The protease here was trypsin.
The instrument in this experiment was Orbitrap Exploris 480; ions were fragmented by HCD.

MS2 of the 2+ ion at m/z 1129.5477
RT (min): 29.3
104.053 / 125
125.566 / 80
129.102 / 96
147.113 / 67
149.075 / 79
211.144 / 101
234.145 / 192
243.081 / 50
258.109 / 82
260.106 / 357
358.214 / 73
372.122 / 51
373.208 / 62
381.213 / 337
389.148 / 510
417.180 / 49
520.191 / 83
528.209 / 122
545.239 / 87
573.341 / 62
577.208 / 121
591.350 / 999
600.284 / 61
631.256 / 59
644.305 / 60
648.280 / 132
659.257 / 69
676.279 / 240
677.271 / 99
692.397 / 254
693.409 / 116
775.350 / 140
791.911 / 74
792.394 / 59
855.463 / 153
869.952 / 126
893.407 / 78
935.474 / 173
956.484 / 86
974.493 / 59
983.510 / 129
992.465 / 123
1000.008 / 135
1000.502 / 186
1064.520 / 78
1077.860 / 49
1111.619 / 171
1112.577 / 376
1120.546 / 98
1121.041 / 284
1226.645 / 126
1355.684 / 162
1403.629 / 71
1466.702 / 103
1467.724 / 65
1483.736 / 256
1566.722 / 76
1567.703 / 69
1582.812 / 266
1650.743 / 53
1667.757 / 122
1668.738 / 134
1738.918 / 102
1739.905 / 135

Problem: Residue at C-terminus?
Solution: Lysine (K).

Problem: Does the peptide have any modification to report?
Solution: No.

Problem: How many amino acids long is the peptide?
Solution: Length: 19 residues.

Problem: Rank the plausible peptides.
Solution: MQEMGVVQEDKQYTPLFSK (prob. 0.99)

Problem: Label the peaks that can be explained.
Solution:
147.113 → y1 +K
234.145 → y2 +S
381.213 → y3 +F
591.350 → y5 +PL
692.397 → y6 +T
855.463 → y7 +Y
983.510 → y8 +Q
1111.619 → y9 +K
1226.645 → y10 +D
1355.684 → y11 +E
1483.736 → y12 +Q
1582.812 → y13 +V
791.911 → y13²⁺
1738.918 → y15 +GV
869.952 → y15²⁺
935.474 → y16²⁺ +M
1000.008 → y17²⁺ +E
260.106 → b2 +MQ
389.148 → b3 +E
520.191 → b4 +M
577.208 → b5 +G
676.279 → b6 +V
775.350 → b7 +V
1403.629 → b12
1667.757 → b14 +YT
129.102 → y1-H2O
573.341 → y5-H2O
1466.702 → y12-NH3
243.081 → b2-NH3
372.122 → b3-NH3
659.257 → b6-NH3
648.280 → a6
1120.546 → precursor-H2O²⁺
1121.041 → precursor-NH3²⁺
211.144 → internal PL
258.109 → internal QE
358.214 → internal PLF
417.180 → internal EMGV
104.053 → immonium M
1000.502 → y17²⁺+i

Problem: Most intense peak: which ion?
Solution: The signal at m/z 591.350 corresponds to y5, namely the last 5 residues (PLFSK), charge 1+.

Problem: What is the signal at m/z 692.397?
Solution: The ion at m/z 692.397 is y6, corresponding to the last 6 residues (TPLFSK), charge 1+.

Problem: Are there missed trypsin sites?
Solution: Yes, 1; the enzyme did not cut after K11.